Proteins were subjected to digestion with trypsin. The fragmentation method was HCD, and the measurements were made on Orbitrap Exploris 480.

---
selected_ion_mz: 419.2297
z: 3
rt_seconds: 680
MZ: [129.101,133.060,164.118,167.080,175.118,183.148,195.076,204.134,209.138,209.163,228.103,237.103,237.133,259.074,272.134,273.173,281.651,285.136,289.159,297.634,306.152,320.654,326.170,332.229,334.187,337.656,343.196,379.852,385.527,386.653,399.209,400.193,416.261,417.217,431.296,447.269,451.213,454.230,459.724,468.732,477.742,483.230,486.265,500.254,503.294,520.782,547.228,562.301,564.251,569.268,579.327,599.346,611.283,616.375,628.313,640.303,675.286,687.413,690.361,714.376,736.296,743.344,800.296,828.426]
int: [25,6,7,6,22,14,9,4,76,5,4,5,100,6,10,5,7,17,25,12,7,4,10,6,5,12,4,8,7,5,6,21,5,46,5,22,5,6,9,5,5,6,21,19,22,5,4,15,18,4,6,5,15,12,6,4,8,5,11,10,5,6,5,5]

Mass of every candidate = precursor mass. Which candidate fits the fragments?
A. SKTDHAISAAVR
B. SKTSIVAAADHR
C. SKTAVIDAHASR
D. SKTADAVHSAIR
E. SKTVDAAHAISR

A; SKTDHAISAAVR.

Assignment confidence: 99%
Interpreted peaks: {"y1": 175.118, "y4": 416.261, "y5": 503.294, "y6": 616.375, "y7": 687.413, "y10++": 520.782, "b5": 569.268, "b5++": 285.136, "b6": 640.303, "b6++": 320.654, "y5-NH3": 486.265, "y6-NH3": 599.346, "b10-NH3++": 483.230}